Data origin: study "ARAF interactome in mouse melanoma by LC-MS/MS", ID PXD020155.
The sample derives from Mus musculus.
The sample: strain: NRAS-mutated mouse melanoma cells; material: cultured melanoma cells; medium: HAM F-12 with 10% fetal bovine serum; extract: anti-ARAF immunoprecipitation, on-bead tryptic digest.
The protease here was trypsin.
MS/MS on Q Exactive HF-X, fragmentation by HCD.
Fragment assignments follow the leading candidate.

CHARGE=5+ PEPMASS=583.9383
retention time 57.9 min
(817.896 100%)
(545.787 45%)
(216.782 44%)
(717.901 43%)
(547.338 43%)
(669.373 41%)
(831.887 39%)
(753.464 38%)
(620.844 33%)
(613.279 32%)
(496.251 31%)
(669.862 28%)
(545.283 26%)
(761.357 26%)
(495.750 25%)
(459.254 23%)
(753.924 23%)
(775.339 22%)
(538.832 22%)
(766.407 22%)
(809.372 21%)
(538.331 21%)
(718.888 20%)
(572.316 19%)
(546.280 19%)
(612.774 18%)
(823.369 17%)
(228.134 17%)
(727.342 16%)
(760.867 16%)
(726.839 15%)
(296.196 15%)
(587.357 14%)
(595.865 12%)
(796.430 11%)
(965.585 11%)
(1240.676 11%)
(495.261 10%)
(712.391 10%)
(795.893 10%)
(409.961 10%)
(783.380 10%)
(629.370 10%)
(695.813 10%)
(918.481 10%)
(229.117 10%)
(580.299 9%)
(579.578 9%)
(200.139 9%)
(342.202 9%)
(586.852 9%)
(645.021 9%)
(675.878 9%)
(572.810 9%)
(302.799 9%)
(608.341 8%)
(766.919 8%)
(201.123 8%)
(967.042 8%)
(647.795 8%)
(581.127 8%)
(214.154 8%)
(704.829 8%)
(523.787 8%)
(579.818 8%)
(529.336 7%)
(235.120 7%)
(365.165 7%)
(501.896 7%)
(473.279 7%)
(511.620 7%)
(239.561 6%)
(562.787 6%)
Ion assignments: 459.254 = y5, 796.430 = y8, 523.787 = y10 2+, 572.316 = y11 2+, 1240.676 = y12, 620.844 = y12 2+, 669.373 = y13 2+, 717.901 = y14 2+, 608.341 = y18 3+, 547.338 = b10 2+, 595.865 = b11 2+, 495.261 = b5-NH3, 538.331 = b10-H2O 2+, 538.832 = b10-NH3 2+, 586.852 = b11-H2O 2+, 587.357 = b11-NH3 2+, 214.154 = a2
Match: QLAQALLVKQPPPPPPPPHLSLHPSAGK (confidence 0.90)
PTMs: none
Molecular formula: C136H219N37O34
Calculated mass: 2914.6545 Da
Matched intensity: 26%
Backbone bonds with an ion: 9 of 27
Protein: Trinucleotide repeat-containing gene 6C protein (Tnrc6c, Q3UHC0)
Precursor neutral mass: 2914.655 Da